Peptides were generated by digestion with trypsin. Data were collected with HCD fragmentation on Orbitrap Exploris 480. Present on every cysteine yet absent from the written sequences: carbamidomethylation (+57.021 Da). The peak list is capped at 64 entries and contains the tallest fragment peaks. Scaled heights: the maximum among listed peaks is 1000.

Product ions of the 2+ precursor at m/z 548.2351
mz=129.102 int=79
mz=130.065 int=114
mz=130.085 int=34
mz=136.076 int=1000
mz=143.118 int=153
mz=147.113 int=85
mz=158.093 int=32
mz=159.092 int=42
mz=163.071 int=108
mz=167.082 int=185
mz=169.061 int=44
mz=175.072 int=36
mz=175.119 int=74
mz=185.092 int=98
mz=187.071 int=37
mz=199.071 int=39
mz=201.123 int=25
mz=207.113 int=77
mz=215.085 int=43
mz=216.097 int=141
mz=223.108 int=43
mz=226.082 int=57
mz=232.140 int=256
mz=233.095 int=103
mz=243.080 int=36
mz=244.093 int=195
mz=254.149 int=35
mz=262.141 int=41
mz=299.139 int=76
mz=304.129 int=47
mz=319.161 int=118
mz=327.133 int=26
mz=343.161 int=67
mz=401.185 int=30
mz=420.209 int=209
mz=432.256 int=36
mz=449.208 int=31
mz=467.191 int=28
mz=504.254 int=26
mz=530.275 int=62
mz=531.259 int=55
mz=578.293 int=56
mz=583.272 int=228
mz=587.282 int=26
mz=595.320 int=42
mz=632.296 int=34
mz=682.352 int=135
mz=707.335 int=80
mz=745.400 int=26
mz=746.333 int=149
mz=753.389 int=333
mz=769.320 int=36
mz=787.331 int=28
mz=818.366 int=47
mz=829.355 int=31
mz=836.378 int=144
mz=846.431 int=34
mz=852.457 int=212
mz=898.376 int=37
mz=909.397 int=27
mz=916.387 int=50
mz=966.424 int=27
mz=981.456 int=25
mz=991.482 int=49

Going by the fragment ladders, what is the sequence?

In neutral form, the 2+ precursor at m/z 548.2351 has a mass of 1094.456 Da.

y ions: C-terminus first, starting mass water plus a proton (19.018):
y1 147.113: +128.095 = K
y2 262.141: +115.028 = D
y3 319.161: +57.020 = G
y4 420.209: +101.048 = T
y5 583.272: +163.063 = Y
y6 746.333: +163.061 = Y
y7 909.397: +163.064 = Y
y8 966.424: +57.027 = G
The whole peptide (MH+) lies 129.04 above the last y ion, matching E

Answer: the peptide is EGYYYTGDK, with calculated mass 1094.456 Da.

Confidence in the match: 0.99
Interpreted peaks:
y1-H2O	129.102
y1-NH3	130.085
Imm-Y	136.076
y1	147.113
b2-H2O	169.061
b2	187.071
y2	262.141
y3	319.161
y4	420.209
y5	583.272
y6	746.333
y7	909.397
y8	966.424